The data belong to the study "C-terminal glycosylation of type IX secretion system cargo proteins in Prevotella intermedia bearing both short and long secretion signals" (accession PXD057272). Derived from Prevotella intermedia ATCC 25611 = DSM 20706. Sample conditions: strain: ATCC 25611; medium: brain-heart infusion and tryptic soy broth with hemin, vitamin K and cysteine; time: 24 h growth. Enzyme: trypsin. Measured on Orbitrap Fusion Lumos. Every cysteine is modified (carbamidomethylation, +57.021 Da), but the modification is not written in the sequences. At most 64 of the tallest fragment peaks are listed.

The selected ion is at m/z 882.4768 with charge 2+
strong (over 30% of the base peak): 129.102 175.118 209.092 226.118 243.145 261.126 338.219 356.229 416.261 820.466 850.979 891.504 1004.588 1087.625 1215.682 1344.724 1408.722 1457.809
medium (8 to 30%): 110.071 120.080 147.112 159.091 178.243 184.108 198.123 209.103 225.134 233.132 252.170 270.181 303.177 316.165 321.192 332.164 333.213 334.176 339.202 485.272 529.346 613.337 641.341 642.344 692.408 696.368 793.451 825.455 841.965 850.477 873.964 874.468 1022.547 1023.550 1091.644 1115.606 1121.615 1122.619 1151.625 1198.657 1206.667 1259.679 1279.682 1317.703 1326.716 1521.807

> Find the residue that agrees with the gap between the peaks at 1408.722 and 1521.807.
The step is 113.085; leucine or isoleucine (L/I) has residue mass 113.084 and matches it.

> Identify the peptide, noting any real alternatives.
1) NKLEQM[+15.9949]IAQYILQR | very strong, 99%

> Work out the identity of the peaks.
175.118 y1 | 225.134 b2-H2O | 226.118 b2-NH3 | 233.132 internal-M[+15.9949]I-CO | 243.145 b2 | 261.126 internal-M[+15.9949]I | 303.177 y2 | 332.164 internal-M[+15.9949]IA | 338.219 b3-H2O | 339.202 b3-NH3 | 356.229 b3 | 416.261 y3 | 485.272 b4 | 529.346 y4 | 692.408 y5 | 696.368 b6-CH4SO | 793.451 y13-CH4SO++ | 820.466 y6 | 825.455 y13++ | 850.477 parent-CH4SO++ | 850.979 parent-CH4SO++ M+1 | 873.964 parent-NH3++ | 874.468 parent-NH3++ M+1 | 891.504 y7 | 1004.588 y8 | 1087.625 y9-CH4SO | 1151.625 y9 | 1215.682 y10-CH4SO | 1279.682 y10 | 1344.724 y11-CH4SO | 1408.722 y11 | 1457.809 y12-CH4SO | 1521.807 y12

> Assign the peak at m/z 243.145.
That's b2 at m/z 243.145, in other words the first 2 residues (NK), charge 1+.